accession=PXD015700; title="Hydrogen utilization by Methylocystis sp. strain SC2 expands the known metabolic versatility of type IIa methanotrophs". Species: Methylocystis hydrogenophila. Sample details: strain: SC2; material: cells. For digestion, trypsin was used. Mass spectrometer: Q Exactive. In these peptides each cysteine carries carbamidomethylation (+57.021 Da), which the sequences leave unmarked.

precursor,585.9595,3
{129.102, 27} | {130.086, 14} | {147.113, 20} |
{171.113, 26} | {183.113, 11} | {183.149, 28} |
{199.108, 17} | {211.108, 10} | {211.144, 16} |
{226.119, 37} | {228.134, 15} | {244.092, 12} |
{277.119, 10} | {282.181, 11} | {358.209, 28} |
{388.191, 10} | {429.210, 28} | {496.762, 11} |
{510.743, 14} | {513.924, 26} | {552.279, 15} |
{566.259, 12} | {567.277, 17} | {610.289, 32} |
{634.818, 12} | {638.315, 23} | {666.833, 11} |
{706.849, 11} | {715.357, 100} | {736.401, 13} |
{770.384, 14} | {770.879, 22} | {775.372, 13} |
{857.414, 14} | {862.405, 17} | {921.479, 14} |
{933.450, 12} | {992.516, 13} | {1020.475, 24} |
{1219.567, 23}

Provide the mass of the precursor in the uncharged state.
It is 1754.857 Da, since (m/z − 1.00728) × 3 gives that value.

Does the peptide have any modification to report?
Modifications to report: none.

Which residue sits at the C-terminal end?
K (lysine).

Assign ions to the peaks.
147.11 -> y1 +K | 567.28 -> y5 | 638.32 -> y6 +A | 775.37 -> y7 +H | 388.19 -> y7²⁺ | 862.41 -> y8 +S | 933.45 -> y9 +A | 1020.48 -> y10 +S | 510.74 -> y10²⁺ | 1219.57 -> y12 +AQ | 610.29 -> y12²⁺ | 666.83 -> y13²⁺ +I | 715.36 -> y14²⁺ +P | 552.28 -> y16³⁺ +PQ | 199.11 -> b2 +TP | 736.40 -> b7 | 129.10 -> y1-H2O | 130.09 -> y1-NH3 | 566.26 -> y11-NH3²⁺ | 706.85 -> y14-NH3²⁺ | 770.38 -> y15-H2O²⁺ | 770.88 -> y15-NH3²⁺ | 171.11 -> a2 | 183.15 -> internal-PI-CO | 211.14 -> internal-PI | 226.12 -> internal-PQ | 277.12 -> internal-FE | 282.18 -> internal-PIA

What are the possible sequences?
TPQPIAQSASHASGFEK
Probability: 99%